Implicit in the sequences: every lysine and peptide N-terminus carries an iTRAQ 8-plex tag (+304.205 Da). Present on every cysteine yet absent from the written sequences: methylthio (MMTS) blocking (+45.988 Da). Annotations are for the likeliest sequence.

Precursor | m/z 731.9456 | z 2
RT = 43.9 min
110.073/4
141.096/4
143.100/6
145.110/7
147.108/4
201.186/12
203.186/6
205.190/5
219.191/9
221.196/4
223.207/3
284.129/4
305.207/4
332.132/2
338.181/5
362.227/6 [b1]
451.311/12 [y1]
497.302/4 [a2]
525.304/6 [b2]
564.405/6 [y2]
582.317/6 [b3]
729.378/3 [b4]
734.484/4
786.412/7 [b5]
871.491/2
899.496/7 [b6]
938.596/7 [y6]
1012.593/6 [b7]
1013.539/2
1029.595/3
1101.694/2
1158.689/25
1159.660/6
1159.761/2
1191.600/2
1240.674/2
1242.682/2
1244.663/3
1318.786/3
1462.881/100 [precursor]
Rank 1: GYGFGLIK (firm)
Monoisotopic mass: 1461.8805 Da; Bond coverage: 7 of 7; Protein match: Non-selective voltage-gated ion channel VDAC1 (VDAC1, P21796); Location: 21-28; Order not shown by the fragments: none

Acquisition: The analysed material came from Homo sapiens. The sample: strain: Calu-3; material: cells. For digestion, trypsin was used. Mass spectrometer used: TripleTOF 5600.